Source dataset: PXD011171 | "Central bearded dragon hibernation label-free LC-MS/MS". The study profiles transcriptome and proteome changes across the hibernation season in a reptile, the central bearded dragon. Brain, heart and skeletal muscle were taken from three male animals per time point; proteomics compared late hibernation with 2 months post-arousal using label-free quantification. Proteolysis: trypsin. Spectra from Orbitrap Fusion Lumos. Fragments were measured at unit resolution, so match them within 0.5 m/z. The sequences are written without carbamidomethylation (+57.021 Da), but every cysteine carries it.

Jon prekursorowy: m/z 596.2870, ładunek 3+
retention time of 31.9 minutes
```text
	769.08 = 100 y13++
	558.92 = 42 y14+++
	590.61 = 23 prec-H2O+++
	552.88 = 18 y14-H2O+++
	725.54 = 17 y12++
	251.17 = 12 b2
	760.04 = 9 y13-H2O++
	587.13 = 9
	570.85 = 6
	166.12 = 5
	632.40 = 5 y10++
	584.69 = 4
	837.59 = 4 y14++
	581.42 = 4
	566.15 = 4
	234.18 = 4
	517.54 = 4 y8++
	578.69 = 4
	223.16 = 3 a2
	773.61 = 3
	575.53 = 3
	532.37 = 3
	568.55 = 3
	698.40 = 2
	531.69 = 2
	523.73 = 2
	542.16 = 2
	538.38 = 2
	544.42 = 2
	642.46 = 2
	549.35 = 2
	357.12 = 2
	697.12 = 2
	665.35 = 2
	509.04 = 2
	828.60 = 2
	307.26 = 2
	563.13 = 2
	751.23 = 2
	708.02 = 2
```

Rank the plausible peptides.
IHSGETEYQEPNRAR [almost certain]

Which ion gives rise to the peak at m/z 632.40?
m/z 632.40 = y10++; the last 10 residues (TEYQEPNRAR), charge 2+.